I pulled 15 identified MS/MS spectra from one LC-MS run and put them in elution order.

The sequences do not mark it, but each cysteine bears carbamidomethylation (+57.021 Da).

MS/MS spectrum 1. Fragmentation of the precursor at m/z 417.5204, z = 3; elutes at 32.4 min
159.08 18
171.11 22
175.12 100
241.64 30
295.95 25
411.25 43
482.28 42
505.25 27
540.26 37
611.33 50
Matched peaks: y1 +R = 175.12, y3 +HV = 411.25, y4 +A = 482.28, y4++ = 241.64, y5 +E = 611.33
Leading candidate: FDETM(+15.99)EAHVR (confidence 90%)

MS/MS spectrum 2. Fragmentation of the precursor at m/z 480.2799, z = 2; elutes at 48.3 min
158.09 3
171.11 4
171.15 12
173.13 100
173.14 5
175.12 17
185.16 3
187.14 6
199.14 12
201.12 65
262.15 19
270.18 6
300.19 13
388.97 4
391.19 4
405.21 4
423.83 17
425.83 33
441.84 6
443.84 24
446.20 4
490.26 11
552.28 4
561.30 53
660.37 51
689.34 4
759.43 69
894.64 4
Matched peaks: y1 +R = 175.12, y2 +S = 262.15, y3 +E = 391.19, y4 +V = 490.26, y5 +A = 561.30, y6 +V = 660.37, y7 +V = 759.43, b2 +TV = 201.12, b3 +V = 300.19, y1-NH3 = 158.09, a2 = 173.13, int(VA) = 171.11, int(VV-CO) = 171.15, int(VV) = 199.14, int(VVA) = 270.18
Leading candidate: TVVVAVESR (confidence 99%)

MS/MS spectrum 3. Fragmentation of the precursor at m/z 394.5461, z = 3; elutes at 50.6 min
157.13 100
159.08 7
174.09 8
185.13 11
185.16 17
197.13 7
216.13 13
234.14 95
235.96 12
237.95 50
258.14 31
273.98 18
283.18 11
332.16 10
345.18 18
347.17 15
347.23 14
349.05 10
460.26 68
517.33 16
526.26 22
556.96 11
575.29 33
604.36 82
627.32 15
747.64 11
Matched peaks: y2 +SK = 234.14, b3 +KAM(+15.99) = 347.17, b3++ = 174.09, b4 +L = 460.26, y2-H2O = 216.13, y3-H2O = 345.18, b3-CH4SO = 283.18, int(AM(+15.99)L) = 332.16
Leading candidate: KAM(+15.99)LPVYESK (confidence 90%)

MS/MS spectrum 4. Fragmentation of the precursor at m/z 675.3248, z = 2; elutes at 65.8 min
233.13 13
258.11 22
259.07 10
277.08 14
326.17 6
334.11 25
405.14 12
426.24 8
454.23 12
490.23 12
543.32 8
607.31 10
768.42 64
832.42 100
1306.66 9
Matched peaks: y5 = 607.31, y7 +PQ = 832.42, b3 +AGE = 258.11, b4 +M(+15.99) = 405.14, y5-CH4SO = 543.32, y7-CH4SO = 768.42, b5-CH4SO = 454.23, int(EM(+15.99)-H2O) = 259.07, int(EM(+15.99)) = 277.08, int(GEM(+15.99)) = 334.11
Leading candidate: AGEM(+15.99)LPQAM(+15.99)LEK (confidence 90%)

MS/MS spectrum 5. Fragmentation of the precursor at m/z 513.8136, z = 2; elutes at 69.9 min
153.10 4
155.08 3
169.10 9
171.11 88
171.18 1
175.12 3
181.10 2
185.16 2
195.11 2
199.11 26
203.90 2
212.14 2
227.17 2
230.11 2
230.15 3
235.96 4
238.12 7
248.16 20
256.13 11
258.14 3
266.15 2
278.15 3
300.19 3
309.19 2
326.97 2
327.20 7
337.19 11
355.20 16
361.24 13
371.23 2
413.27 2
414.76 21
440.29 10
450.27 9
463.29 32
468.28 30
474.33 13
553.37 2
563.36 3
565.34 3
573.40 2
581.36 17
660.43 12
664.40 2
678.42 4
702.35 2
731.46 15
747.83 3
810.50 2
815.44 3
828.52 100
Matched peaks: y2 +TK = 248.16, y3 +I = 361.24, y4 +L = 474.33, y5 +V = 573.40, y6 +S = 660.43, y7 +A = 731.46, y8 +P = 828.52, y8++ = 414.76, y9++ +P = 463.29, b2 +TP = 199.11, y2-H2O = 230.15, b2-H2O = 181.10, b3-H2O = 278.15, a2 = 171.11, int(PA) = 169.10, int(PP) = 195.11, int(LI) = 227.17, int(PAS-H2O) = 238.12, int(PAS) = 256.13, int(ASV) = 258.14, int(PPA) = 266.15, int(SVL) = 300.19, int(PASV) = 355.20, int(ASVL) = 371.23, int(SVLI) = 413.27, int(PASVL) = 468.28, int(PPASVL) = 565.34, int(PASVLI) = 581.36
Leading candidate: TPPASVLITK (confidence 99%)

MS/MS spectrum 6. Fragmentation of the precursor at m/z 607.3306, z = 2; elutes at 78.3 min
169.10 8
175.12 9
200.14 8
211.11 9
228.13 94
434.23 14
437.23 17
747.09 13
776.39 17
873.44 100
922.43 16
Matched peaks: y1 +R = 175.12, y4 +TGT = 434.23, y8 = 776.39, y9 +P = 873.44, y9++ = 437.23, b2 +IN = 228.13, b2-NH3 = 211.11, a2 = 200.14, int(PA) = 169.10
Leading candidate: INIPAGVDTGTR (confidence 90%)

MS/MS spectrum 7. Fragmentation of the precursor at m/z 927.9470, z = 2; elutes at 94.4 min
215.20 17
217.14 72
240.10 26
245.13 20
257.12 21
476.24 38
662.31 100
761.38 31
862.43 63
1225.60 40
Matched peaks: y5 = 476.24, y7 +AD = 662.31, y8 +V = 761.38, y9 +T = 862.43, y12 +SYL = 1225.60, b2 +MI = 245.13, a2 = 217.14, int(QQ) = 257.12
Leading candidate: MIQQESYLTVADNSGAK (confidence 90%)

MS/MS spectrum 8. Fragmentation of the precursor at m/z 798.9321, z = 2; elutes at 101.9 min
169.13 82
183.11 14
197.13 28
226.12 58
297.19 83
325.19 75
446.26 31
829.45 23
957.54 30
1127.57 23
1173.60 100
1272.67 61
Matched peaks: y4 = 446.26, y9 = 957.54, y11 +TD = 1173.60, y12 +V = 1272.67, b3 +AGP = 226.12, b4 +V = 325.19, a4 = 297.19, int(PV-CO) = 169.13, int(PV) = 197.13
Leading candidate: AGPVVTDQGNLVLDAK (confidence 90%)

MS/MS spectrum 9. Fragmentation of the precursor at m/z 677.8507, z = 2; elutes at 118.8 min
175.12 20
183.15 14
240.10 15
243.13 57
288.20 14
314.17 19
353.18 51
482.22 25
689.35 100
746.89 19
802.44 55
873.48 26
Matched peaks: y1 +R = 175.12, y2 +L = 288.20, y7 = 689.35, y8 +L = 802.44, y9 +A = 873.48, b2 +(-17.03)-QQ = 240.10, b3 +L = 353.18, b4 +E = 482.22, int(LE) = 243.13, int(LEA) = 314.17
Leading candidate: (-17.03)-QQLEALGGSAELR (confidence 99%)

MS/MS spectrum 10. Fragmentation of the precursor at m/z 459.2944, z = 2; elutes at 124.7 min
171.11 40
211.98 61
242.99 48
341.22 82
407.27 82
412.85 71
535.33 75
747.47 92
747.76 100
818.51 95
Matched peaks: y3 +FIK = 407.27, y4 +Q = 535.33, y6 +IV = 747.47, y7 +A = 818.51, b2 +VA = 171.11, int(IVQ) = 341.22
Leading candidate: VAIVQFIK (confidence 99%)

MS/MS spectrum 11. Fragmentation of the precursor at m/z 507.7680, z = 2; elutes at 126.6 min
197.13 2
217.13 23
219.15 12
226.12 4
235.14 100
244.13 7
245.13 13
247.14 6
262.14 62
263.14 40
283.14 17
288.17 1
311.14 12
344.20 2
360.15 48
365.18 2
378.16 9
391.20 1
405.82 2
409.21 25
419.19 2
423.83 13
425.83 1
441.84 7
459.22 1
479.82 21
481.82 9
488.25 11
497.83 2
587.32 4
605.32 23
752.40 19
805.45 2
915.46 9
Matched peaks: y2 +DK = 262.14, y3 +F = 409.21, y5 +VP = 605.32, y7 +FY = 915.46, b2 +VF = 247.14, y2-H2O = 244.13, y3-H2O = 391.20, y4-H2O = 488.25, y5-H2O = 587.32, a2 = 219.15, int(VPF) = 344.20, int(PFD) = 360.15, int(VPFD) = 459.22
Leading candidate: VFYVPFDK (confidence 98%)

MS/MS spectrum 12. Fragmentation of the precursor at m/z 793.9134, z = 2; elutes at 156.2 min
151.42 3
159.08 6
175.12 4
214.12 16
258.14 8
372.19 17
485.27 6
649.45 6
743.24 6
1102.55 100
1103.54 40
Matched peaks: y1 +R = 175.12, y10 = 1102.55, b2 +SA = 159.08, b3 +V = 258.14, b4 +N = 372.19, b5 +I = 485.27, int(VN) = 214.12
Leading candidate: SAVNIPGLSAEIMER (confidence 90%)

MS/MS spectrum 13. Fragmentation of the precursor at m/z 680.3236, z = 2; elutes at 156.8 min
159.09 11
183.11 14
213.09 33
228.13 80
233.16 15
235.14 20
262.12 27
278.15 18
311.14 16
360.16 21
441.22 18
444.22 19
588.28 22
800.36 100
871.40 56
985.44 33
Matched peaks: y2 +MK = 278.15, y3 +Y = 441.22, y4 +F = 588.28, y6 +PD = 800.36, y7 +A = 871.40, y8 +N = 985.44, b3 +GGL = 228.13, int(PD) = 213.09, int(FN) = 262.12, int(FY) = 311.14, int(PDF) = 360.16
Leading candidate: GGLFNAPDFYMK (confidence 99%)

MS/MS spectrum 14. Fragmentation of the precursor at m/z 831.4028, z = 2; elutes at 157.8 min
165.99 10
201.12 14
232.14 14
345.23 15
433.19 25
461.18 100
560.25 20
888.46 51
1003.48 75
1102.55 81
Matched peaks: y2 +GR = 232.14, y3 +L = 345.23, y8 = 888.46, y9 +D = 1003.48, y10 +V = 1102.55, b3 +(-17.03)-QWY = 461.18, b4 +V = 560.25, a3 = 433.19
Leading candidate: (-17.03)-QWYVVDAENQTLGR (confidence 90%)

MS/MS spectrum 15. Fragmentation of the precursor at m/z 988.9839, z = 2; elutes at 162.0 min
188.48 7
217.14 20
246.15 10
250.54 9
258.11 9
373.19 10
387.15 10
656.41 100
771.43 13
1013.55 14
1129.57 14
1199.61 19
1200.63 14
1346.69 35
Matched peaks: y2 +AR = 246.15, y6 = 656.41, y7 +D = 771.43, y9 +LE = 1013.55, y11 +AD = 1199.61, y12 +F = 1346.69, b3 +MIQ = 373.19, a2 = 217.14, int(QE) = 258.11, int(QEE) = 387.15
Leading candidate: MIQEEFADLEDPVLTAR (confidence 90%)

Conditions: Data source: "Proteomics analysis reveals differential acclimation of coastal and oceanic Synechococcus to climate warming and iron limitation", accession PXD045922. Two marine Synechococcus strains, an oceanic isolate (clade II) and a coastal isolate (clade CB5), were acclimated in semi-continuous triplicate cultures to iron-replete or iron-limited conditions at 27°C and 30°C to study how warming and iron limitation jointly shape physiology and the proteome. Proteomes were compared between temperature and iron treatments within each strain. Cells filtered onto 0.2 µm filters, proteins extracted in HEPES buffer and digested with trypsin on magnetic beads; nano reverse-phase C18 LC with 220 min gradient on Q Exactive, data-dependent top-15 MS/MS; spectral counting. Recorded for this sample: organism: Synechococcus sp; material: cells; medium: Aquil synthetic seawater. Proteins were proteolysed with trypsin. Instrument of acquisition: Q Exactive.